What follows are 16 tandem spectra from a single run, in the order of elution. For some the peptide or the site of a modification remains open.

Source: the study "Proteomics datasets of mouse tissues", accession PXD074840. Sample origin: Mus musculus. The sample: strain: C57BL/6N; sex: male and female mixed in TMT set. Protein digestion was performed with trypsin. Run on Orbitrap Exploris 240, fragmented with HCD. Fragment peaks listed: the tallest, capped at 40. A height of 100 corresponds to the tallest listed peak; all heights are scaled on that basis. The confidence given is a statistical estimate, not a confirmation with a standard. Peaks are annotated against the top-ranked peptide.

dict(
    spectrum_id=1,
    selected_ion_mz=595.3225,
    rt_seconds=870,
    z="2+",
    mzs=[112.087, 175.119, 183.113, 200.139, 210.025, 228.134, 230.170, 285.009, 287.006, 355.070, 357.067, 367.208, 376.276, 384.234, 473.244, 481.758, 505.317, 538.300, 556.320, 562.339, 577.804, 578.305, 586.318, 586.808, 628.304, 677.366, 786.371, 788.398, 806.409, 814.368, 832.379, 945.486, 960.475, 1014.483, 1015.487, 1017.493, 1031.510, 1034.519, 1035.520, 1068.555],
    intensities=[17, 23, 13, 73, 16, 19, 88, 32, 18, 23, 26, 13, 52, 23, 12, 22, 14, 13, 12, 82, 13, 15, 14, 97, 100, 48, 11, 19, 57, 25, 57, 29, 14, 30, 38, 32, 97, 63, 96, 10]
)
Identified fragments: 376.28 (y1 +K[TMT6plex]); 505.32 (y2 +E); 562.34 (y3 +G); 677.37 (y4 +D); 806.41 (y5 +E); 481.76 (y6(2+) +R); 538.30 (y7(2+) +L); 228.13 (b2 +NL); 384.23 (b3 +R); 628.30 (b5 +ED); 814.37 (b7 +GE); 788.40 (y5-H2O); 945.49 (y6-NH3); 473.24 (y6-NH3(2+)); 367.21 (b3-NH3); 200.14 (a2); 786.37 (a7); 586.32 (precursor-H2O(2+)); 586.81 (precursor-NH3(2+)); 112.09 (imm R-NH3); 230.17 (whole tag)
Peptide: NLREDGEK[TMT6plex], probability 99%

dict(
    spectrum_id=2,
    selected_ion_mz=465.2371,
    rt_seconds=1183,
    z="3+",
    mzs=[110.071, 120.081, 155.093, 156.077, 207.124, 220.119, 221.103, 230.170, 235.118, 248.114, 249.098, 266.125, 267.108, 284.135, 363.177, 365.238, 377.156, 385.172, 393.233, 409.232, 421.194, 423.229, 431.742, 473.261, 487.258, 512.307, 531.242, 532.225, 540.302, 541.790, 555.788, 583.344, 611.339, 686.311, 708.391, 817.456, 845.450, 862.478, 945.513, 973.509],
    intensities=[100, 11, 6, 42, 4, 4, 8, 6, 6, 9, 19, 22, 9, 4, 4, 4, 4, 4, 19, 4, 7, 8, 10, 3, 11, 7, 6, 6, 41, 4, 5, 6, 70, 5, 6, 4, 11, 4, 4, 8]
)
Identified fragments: none made
Peptide: no peptide assigned

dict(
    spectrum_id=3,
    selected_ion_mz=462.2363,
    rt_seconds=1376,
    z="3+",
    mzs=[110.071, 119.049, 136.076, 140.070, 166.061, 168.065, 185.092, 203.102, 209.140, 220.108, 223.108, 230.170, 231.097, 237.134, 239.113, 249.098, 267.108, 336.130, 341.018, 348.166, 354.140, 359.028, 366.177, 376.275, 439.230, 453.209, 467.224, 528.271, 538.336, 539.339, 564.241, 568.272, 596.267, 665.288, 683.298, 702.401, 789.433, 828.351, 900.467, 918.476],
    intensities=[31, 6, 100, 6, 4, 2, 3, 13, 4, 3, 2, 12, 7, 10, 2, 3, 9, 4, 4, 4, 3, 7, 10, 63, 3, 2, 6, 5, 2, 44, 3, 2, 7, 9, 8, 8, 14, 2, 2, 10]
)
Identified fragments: 376.28 (y1 +K[TMT6plex]); 539.34 (y2 +Y); 702.40 (y3 +Y); 789.43 (y4 +S); 918.48 (y5 +E); 528.27 (y6(2+) +H); 231.10 (b2 +TE); 467.22 (b4 +VH); 596.27 (b5 +E); 683.30 (b6 +S); 900.47 (y5-H2O); 665.29 (b6-H2O); 828.35 (b7-H2O); 203.10 (a2); 439.23 (a4); 568.27 (a5); 209.14 (internal-VH-CO); 237.13 (internal-VH); 239.11 (internal-HE-CO); 249.10 (internal-HE-H2O); 267.11 (internal-HE); 336.13 (internal-HES-H2O); 348.17 (internal-EVH-H2O); 354.14 (internal-HES); 366.18 (internal-EVH); 453.21 (internal-VHES); 110.07 (imm H); 136.08 (imm Y); 230.17 (whole tag)
Peptide: TEVHESYYK[TMT6plex], probability 99%

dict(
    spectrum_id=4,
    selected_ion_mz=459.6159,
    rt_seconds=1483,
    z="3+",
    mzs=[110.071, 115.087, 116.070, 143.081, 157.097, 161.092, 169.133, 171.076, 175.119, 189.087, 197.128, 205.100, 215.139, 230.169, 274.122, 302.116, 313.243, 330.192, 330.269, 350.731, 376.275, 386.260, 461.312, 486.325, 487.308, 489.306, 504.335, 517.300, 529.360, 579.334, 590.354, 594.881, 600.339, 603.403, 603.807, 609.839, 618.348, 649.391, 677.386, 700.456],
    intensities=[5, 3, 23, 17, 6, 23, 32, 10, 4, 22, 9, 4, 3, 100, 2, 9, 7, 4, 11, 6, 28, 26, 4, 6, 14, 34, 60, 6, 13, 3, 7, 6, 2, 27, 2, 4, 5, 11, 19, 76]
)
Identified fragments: 376.28 (y1 +K[TMT6plex]); 504.34 (y2 +Q); 603.40 (y3 +V); 700.46 (y4 +P); 350.73 (y4(2+)); 529.36 (y5(2+) +K[TMT6plex]); 594.88 (y6(2+) +M); 189.09 (b2 +ST); 677.39 (b4 +MK[TMT6plex]); 486.33 (y2-H2O); 487.31 (y2-NH3); 171.08 (b2-H2O); 302.12 (b3-H2O); 330.19 (b4-H2O(2+)); 161.09 (a2); 649.39 (a4); 169.13 (internal-PV-CO); 197.13 (internal-PV); 461.31 (internal-MK[TMT6plex]-CO); 489.31 (internal-MK[TMT6plex]); 590.35 (internal-TMK[TMT6plex]); 230.17 (whole tag)
Peptide: STMK[TMT6plex]PVQK[TMT6plex], probability 99%

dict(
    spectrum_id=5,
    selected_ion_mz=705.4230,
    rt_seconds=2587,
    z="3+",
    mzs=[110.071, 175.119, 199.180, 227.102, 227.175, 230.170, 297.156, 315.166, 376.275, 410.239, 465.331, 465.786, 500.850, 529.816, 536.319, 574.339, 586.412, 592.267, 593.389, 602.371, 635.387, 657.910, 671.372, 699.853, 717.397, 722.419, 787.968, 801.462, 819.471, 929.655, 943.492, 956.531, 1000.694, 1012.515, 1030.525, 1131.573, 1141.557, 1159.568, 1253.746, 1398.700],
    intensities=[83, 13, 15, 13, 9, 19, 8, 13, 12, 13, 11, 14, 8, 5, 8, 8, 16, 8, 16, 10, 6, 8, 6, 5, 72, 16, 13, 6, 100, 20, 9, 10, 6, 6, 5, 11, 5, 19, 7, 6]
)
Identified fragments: 376.28 (y1 +K[TMT6plex]); 586.41 (y3 +PL); 465.79 (b4(2+)); 529.82 (b5(2+) +Q); 671.37 (b8(2+) +PAD); 230.17 (whole tag)
Peptide: [TMT6plex]-K[TMT6plex]DLDQPADSVPLK[TMT6plex] at M+1, probability 70%

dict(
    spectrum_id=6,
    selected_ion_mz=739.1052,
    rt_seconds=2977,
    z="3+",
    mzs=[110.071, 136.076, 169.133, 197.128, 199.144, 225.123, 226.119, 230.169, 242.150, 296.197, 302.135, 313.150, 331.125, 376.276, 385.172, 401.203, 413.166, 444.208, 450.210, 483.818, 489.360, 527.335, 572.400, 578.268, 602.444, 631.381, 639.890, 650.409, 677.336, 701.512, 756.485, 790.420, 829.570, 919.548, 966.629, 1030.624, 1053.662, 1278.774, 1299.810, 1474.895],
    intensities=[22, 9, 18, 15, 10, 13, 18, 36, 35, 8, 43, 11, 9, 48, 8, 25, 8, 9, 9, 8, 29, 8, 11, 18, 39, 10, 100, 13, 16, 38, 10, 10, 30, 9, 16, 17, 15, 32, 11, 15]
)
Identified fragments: 376.28 (y1 +K[TMT6plex]); 489.36 (y2 +I); 602.44 (y3 +L); 701.51 (y4 +V); 829.57 (y5 +Q); 966.63 (y6 +H); 483.82 (y6(2+)); 1053.66 (y7 +S); 527.34 (y7(2+)); 1278.77 (y9 +PQ); 639.89 (y9(2+)); 1474.90 (y11 +PV); 242.15 (b2 +LQ); 444.21 (b4 +SD); 631.38 (y9-NH3(2+)); 225.12 (b2-NH3); 169.13 (internal-VP-CO); 197.13 (internal-VP); 199.14 (internal-VV); 226.12 (internal-PQ); 296.20 (internal-VVP); 302.14 (internal-SDV); 313.15 (internal-PQS); 331.13 (internal-QSD); 401.20 (internal-SDVV); 450.21 (internal-PQSH); 578.27 (internal-PQSHQ); 677.34 (internal-PQSHQV); 110.07 (imm H); 230.17 (whole tag)
Peptide: LQSDVVVPVPQSHQVLIK[TMT6plex], probability 99%

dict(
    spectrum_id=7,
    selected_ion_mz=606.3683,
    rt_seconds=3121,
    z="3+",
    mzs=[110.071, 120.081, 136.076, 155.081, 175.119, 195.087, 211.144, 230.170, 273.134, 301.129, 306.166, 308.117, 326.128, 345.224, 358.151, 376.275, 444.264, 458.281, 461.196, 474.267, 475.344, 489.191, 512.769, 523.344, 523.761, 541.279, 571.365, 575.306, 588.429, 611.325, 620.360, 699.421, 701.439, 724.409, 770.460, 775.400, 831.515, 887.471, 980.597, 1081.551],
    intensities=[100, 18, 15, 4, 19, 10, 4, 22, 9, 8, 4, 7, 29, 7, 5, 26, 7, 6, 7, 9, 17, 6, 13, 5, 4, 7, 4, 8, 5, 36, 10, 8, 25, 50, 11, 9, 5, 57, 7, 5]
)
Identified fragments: 376.28 (y1 +K[TMT6plex]); 475.34 (y2 +V); 588.43 (y3 +L); 831.52 (y5 +DQ); 620.36 (b3 +FK[TMT6plex]D); 444.26 (b6(2+) +PGL); 120.08 (imm F); 230.17 (whole tag)
Peptide: FK[TMT6plex]DPGLVDQLVK[TMT6plex], probability 85%

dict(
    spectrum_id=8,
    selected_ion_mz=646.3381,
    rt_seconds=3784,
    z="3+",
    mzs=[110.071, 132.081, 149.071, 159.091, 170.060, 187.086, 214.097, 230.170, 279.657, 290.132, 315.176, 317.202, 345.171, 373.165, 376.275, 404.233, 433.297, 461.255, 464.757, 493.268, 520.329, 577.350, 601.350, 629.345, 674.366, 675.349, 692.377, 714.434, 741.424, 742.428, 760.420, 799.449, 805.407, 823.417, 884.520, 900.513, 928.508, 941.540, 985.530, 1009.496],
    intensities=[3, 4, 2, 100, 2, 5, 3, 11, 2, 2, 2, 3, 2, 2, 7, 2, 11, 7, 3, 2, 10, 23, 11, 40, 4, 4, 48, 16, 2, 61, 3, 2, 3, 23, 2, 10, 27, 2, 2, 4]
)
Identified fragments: 376.28 (y1 +K[TMT6plex]); 433.30 (y2 +G); 520.33 (y3 +S); 577.35 (y4 +G); 692.38 (y5 +N[Deamidated]); 823.42 (y6 +M); 1009.50 (y7 +W); 317.20 (b1 +[TMT6plex]-S); 404.23 (b2 +S); 461.26 (b3 +G); 629.35 (b5 +PA); 742.43 (b6 +L); 928.51 (b7 +W); 674.37 (y5-H2O); 675.35 (y5-NH3); 805.41 (y6-H2O); 601.35 (a5); 714.43 (a6); 900.51 (a7); 345.17 (internal-WW-CO); 373.17 (internal-WW); 159.09 (imm W); 230.17 (whole tag)
Peptide: [TMT6plex]-SSGPALWWMN[Deamidated]GSGK[TMT6plex], probability 99%

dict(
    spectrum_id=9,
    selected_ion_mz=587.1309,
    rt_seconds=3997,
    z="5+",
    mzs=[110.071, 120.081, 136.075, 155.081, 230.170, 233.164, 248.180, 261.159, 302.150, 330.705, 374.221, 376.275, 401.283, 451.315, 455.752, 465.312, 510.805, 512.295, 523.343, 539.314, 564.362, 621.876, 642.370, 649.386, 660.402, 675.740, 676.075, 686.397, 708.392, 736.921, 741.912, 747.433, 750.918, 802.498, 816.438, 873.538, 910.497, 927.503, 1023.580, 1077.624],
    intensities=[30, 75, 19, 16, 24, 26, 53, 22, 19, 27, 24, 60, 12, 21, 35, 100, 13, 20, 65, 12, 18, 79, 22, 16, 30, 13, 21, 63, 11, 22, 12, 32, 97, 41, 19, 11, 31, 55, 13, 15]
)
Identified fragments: 376.28 (y1 +K[TMT6plex]); 523.34 (y2 +F); 660.40 (y3 +H); 330.71 (y3(2+)); 747.43 (y4 +S); 374.22 (y4(2+)); 910.50 (y5 +Y); 455.75 (y5(2+)); 1023.58 (y6 +I); 512.30 (y6(2+)); 642.37 (y8(2+) +LF); 401.28 (b3(2+) +[TMT6plex]-LK[TMT6plex]T); 465.31 (b4(2+) +Q); 564.36 (b6(2+) +PT); 621.88 (b7(2+) +D); 686.40 (b8(2+) +E); 750.92 (b9(2+) +E); 741.91 (b9-H2O(2+)); 233.16 (internal-LF-CO); 261.16 (internal-LF); 110.07 (imm H); 120.08 (imm F); 136.08 (imm Y); 230.17 (whole tag)
Peptide: [TMT6plex]-LK[TMT6plex]TQPTDEEM[Oxidation]LFIYSHFK[TMT6plex] at M+1, probability 90%

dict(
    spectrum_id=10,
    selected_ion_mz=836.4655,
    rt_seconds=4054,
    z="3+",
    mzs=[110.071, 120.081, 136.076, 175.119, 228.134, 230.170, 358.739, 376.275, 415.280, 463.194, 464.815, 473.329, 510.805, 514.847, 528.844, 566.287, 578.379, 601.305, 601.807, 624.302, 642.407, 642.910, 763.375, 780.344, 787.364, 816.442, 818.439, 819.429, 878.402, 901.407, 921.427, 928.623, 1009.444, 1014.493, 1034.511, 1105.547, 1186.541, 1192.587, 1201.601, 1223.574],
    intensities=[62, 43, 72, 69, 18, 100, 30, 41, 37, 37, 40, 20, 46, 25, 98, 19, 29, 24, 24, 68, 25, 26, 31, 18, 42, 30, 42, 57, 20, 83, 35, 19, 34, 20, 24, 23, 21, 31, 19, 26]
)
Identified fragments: 175.12 (y1 +R); 763.38 (y6); 878.40 (y7 +D); 1009.44 (y8 +M); 1223.57 (y10 +TL); 358.74 (b2(2+) +[TMT6plex]-K[TMT6plex]E); 415.28 (b3(2+) +L); 928.62 (b4 +V); 464.82 (b4(2+)); 528.84 (b5(2+) +Q); 578.38 (b6(2+) +V); 642.41 (b7(2+) +Q); 230.17 (whole tag); 642.91 (b7(2+) M+1)
Peptide: [TMT6plex]-K[TMT6plex]ELVQVQTLMDNMTLER at M+1, probability 99%

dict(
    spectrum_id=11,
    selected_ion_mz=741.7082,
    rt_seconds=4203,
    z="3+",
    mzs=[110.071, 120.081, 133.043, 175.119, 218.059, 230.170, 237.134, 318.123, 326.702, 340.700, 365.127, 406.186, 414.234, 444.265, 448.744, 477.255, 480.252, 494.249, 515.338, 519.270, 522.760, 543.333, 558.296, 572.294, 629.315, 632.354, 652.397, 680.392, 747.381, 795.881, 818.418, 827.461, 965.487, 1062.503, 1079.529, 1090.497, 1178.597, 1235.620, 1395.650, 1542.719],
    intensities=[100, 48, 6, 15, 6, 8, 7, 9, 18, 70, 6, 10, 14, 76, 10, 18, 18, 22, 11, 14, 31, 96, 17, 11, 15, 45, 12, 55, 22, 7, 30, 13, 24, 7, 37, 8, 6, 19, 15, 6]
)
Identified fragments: 175.12 (y1 +R); 406.19 (y3 +AC[Carbamidomethyl]); 519.27 (y4 +L); 632.35 (y5 +I); 747.38 (y6 +D); 818.42 (y7 +A); 965.49 (y8 +F); 1079.53 (y9 +N); 1178.60 (y10 +V); 1235.62 (y11 +G); 1395.65 (y12 +C[Carbamidomethyl]); 1542.72 (y13 +F); 444.27 (b2 +[TMT6plex]-VD); 543.33 (b3 +V); 680.39 (b4 +H); 340.70 (b4(2+)); 827.46 (b5 +F); 414.23 (b5(2+)); 494.25 (b6(2+) +C[Carbamidomethyl]); 522.76 (b7(2+) +G); 572.29 (b8(2+) +V); 629.32 (b9(2+) +N); 795.88 (b12(2+) +FAD); 318.12 (y2-NH3); 1062.50 (y9-NH3); 515.34 (a3); 652.40 (a4); 218.06 (internal-C[Carbamidomethyl]G); 237.13 (internal-VH); 365.13 (internal-FC[Carbamidomethyl]G); 110.07 (imm H); 120.08 (imm F); 133.04 (imm C(cam)); 230.17 (whole tag)
Peptide: [TMT6plex]-VDVHFC[Carbamidomethyl]GVNFADILAC[Carbamidomethyl]R at M+1, probability 99%

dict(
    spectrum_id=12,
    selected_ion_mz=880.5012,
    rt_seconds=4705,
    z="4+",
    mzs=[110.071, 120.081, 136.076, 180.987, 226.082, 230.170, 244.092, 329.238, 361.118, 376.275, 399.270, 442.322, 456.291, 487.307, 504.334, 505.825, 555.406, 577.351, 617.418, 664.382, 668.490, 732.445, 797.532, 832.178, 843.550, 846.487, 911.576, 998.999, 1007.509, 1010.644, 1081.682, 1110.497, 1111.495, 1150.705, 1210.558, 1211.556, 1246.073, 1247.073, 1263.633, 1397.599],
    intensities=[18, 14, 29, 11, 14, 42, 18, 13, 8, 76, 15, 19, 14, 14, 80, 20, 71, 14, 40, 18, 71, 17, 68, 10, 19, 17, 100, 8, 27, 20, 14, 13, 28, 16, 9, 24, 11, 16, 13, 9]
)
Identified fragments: 376.28 (y1 +K[TMT6plex]); 577.35 (y4 +GSG); 664.38 (y5 +S); 136.08 (imm Y); 230.17 (whole tag)
Peptide: ILGNLLQPPNERPELPSGLYVLGLTGISGSGK[TMT6plex], probability 60%

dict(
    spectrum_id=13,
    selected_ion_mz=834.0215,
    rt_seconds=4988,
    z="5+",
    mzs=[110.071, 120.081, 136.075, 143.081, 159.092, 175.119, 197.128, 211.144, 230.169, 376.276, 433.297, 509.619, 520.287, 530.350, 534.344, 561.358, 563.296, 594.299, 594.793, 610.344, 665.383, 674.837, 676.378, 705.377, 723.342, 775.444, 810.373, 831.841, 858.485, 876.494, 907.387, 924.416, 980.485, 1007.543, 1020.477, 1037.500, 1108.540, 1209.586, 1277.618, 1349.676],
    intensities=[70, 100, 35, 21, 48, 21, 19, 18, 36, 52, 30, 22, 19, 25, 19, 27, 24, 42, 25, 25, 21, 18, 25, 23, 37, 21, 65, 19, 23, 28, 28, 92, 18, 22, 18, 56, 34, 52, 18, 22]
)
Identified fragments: 175.12 (y1 +R); 594.30 (y5); 723.34 (y6 +E); 810.37 (y7 +S); 924.42 (y8 +N); 1037.50 (y9 +L); 1108.54 (y10 +A); 1209.59 (y11 +T); 143.08 (b2 +AA); 676.38 (b7); 775.44 (b8 +V); 876.49 (b9 +T); 1349.68 (b13); 907.39 (y8-NH3); 1020.48 (y9-NH3); 858.49 (b9-H2O); 211.14 (internal-LP); 520.29 (internal-PSHVV); 563.30 (internal-PTNLH); 110.07 (imm H); 120.08 (imm F)
Peptide: AALPSHVVTMLDNFPTNLHPMSQLSAAITALNSESNFAR, probability 90%

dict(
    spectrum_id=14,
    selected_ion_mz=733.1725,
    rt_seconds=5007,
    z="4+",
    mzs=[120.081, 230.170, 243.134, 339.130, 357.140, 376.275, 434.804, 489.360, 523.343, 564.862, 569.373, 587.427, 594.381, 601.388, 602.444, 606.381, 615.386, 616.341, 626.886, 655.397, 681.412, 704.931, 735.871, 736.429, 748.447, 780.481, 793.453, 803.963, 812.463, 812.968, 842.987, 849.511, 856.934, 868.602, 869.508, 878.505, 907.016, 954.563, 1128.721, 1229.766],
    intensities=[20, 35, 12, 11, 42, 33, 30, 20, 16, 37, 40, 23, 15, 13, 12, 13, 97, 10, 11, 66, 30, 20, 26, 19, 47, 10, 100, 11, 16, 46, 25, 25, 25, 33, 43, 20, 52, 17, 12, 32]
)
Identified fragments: 376.28 (y1 +K[TMT6plex]); 489.36 (y2 +L); 602.44 (y3 +L); 735.87 (b11(2+)); 856.93 (b13(2+) +LE); 120.08 (imm F); 230.17 (whole tag)
Peptide: K[TMT6plex]PLHYAADC[Carbamidomethyl]GQLEILEFLLLK[TMT6plex], probability 50% or [TMT6plex]-KPLHYAADC[Carbamidomethyl]GQLEILEFLLLK[TMT6plex], probability 30%
Too few site-determining ions to place the modification firmly.

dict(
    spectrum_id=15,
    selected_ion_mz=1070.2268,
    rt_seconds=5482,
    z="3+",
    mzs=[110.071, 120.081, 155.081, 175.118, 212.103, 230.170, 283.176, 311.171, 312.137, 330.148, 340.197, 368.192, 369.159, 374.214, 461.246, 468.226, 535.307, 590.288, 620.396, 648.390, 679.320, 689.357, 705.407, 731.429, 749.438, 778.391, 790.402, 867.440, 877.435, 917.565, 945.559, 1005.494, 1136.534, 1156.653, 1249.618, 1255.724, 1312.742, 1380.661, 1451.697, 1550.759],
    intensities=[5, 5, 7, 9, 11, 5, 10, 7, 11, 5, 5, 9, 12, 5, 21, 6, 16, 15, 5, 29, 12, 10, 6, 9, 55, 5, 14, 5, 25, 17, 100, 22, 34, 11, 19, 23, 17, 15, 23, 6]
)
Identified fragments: 175.12 (y1 +R); 374.21 (y3 +AQ); 461.25 (y4 +S); 590.29 (y5 +E); 689.36 (y6 +V); 790.40 (y7 +T); 877.44 (y8 +S); 1005.49 (y9 +Q); 1136.53 (y10 +M); 1249.62 (y11 +L); 1380.66 (y12 +M); 1451.70 (y13 +A); 1550.76 (y14 +V); 535.31 (b3 +[TMT6plex]-ASF); 648.39 (b4 +I); 749.44 (b5 +T); 945.56 (b7 +PV); 1156.65 (b10 +PGG); 1255.72 (b11 +V); 1312.74 (b12 +G); 731.43 (b5-H2O); 620.40 (a4); 917.57 (a7); 155.08 (internal-PG); 212.10 (internal-PGG); 311.17 (internal-VPGG); 368.19 (internal-PGGVG); 120.08 (imm F); 230.17 (whole tag)
Peptide: [TMT6plex]-ASFITPVPGGVGPM[Oxidation]TVAMLMQSTVESAQR at M+1, probability 90%

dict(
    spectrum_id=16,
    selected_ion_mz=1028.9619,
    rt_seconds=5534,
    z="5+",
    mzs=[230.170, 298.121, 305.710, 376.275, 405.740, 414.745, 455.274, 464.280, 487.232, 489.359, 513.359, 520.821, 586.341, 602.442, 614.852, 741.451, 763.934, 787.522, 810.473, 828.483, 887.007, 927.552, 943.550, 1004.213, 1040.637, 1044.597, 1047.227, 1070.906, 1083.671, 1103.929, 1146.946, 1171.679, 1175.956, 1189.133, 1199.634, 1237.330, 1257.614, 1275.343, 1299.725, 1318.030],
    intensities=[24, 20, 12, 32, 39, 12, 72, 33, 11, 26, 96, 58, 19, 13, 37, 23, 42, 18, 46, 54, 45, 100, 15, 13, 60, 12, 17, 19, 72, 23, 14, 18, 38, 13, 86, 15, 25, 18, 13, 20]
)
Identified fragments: 376.28 (y1 +K[TMT6plex]); 489.36 (y2 +L); 602.44 (y3 +L); 787.52 (y5 +GQ); 1083.67 (y8 +PAQ); 887.01 (y12(2+)); 943.55 (y13(2+) +I); 1044.60 (y15(2+) +TT); 1189.13 (y17(2+) +C[Carbamidomethyl]E); 1004.21 (y20(3+) +EK[TMT6plex]F); 1047.23 (y21(3+) +E); 1070.91 (y22(3+) +A); 1103.93 (y23(3+) +V); 1146.95 (y24(3+) +E); 1175.96 (y25(3+) +S); 1199.63 (y26(3+) +A); 1237.33 (y27(3+) +I); 1275.34 (y28(3+) +N); 1318.03 (y30(3+) +GA); 513.36 (b3 +[TMT6plex]-LGI); 741.45 (b5 +PM); 828.48 (b6 +S); 927.55 (b7 +V); 1040.64 (b8 +L); 810.47 (b6-H2O); 230.17 (whole tag)
Peptide: [TMT6plex]-LGIPMSVLM[Oxidation]GANIASEVAEEK[TMT6plex]FC[Carbamidomethyl]ETTIGC[Carbamidomethyl]K[TMT6plex]DPAQGQLLK[TMT6plex] at M+2, probability 85% or [TMT6plex]-LGIPMSVLM[Oxidation]GAN[Deamidated]IASEVAEEK[TMT6plex]FC[Carbamidomethyl]ETTIGC[Carbamidomethyl]K[TMT6plex]DPAQGQLLK[TMT6plex] at M+1, probability 5%
Deamidation and a 13C precursor both add about 1 Da.